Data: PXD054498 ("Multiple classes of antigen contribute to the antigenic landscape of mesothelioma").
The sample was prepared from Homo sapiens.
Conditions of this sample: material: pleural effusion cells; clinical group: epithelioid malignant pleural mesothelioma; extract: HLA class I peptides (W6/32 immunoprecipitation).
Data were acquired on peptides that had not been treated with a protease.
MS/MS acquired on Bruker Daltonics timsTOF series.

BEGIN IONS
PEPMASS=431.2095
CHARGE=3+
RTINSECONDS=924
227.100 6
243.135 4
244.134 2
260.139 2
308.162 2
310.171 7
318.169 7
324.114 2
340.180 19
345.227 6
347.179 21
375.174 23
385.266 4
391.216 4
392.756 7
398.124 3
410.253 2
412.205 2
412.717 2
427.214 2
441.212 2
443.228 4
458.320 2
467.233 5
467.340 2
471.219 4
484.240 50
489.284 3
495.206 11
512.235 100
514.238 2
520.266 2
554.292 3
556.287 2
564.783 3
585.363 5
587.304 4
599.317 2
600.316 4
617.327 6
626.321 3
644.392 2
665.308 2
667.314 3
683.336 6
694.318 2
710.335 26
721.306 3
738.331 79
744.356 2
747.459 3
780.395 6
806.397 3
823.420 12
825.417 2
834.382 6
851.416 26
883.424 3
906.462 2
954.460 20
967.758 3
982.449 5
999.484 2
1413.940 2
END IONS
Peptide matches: {"RSMHPELMKY": "very strong"}
Calculated monoisotopic mass: 1290.6213 Da; Intensity explained: 79%; Protein: Dedicator of cytokinesis protein 11 (DOCK11, Q5JSL3); Neutral mass: 1290.607 Da
Assignments: 310.17 y2+; 441.21 y3+; 554.29 y4+; 683.34 y5+; 780.40 y6+; 244.13 b2+; 375.17 b3+; 512.24 b4+; 738.33 b6+; 851.42 b7+; 982.45 b8+; 665.31 y5-H2O+; 495.21 b4-NH3+; 721.31 b6-NH3+; 834.38 b7-NH3+; 347.18 a3+; 484.24 a4+; 710.34 a6+; 823.42 a7+; 954.46 a8+; 227.10 internal PE; 243.14 internal EL; 260.14 internal MK; 340.18 internal PEL; 471.22 internal PELM; 599.32 internal PELMK